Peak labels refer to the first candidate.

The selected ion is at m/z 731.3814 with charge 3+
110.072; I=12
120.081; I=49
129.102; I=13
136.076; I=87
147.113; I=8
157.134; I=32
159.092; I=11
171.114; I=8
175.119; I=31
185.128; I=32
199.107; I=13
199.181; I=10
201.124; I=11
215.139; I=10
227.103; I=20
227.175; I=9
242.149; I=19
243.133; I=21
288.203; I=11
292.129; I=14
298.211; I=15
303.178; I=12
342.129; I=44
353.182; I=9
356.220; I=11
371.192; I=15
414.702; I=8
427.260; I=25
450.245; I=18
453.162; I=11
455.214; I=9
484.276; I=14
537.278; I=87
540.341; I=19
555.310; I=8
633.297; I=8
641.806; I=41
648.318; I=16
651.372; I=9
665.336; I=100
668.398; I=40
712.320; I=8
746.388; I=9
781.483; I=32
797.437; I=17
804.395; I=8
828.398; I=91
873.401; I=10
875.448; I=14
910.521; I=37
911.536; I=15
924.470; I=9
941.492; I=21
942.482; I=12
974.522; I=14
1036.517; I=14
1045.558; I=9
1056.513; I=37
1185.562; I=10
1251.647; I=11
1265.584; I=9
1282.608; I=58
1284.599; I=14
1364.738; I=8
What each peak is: 665.336 [y5] | 828.398 [y6] | 537.278 [y4] | 136.076 [Y immonium] | 1282.608 [y10] | 120.081 [F immonium] | 342.129 [int PED] | 641.806 [y10++] | 668.398 [b6] | 910.521 [b8] | 1056.513 [y8] | 781.483 [b7] | 185.128 [b2] | 157.134 [a2] | 175.119 [y1] | 427.260 [b4] | 243.133 [int LE] | 941.492 [y7] | 227.103 [int EP] | 540.341 [b5] | 242.149 [int LQ] | 450.245 [y3] | 648.318 [y5-NH3] | 371.192 [int ELQ] | 298.211 [b3] | 484.276 [int LELQ] | 292.129 [int YQ] | 199.107 [int EP-CO] | 303.178 [y2] | 1251.647 [b11] | 1185.562 [y9] | 215.139 [int LE-CO] | 455.214 [int PEDL] | 1265.584 [y10-NH3] | 651.372 [b6-NH3] | 353.182 [int ELQ-H2O] | 1364.738 [b12] | 633.297 [y10-NH3++] | 414.702 [y6++]
Putative peptide: ALLELQIEPEDLYQSFQR
Assignment confidence: confident, 99%
Modifications: none | Formula: C99H154N24O32 | Matched intensity: 80% | Backbone bonds with an ion: 16 of 17 | Measured neutral mass: 2191.122 Da | Residues whose order the peaks leave open: A1-L2
Probably mixed in: IIEVSHWGNIAVEETIDLR, 3+, precursor 732.06. Ions: 227.175 [b2] | 288.203 [y2] | 356.220 [b3] | 875.448 [y7] | 974.522 [y8] | 1036.517 [b9] | 1045.558 [y9]

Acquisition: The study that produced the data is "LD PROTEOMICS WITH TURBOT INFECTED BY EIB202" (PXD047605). The sample originates from Scophthalmus maximus. Experimental condition: material: liver lipid droplets; time: 48 hours post-injection; treatment: PBS injection (control). Cleaved with trypsin. MS/MS on Q Exactive HF, fragmentation by HCD.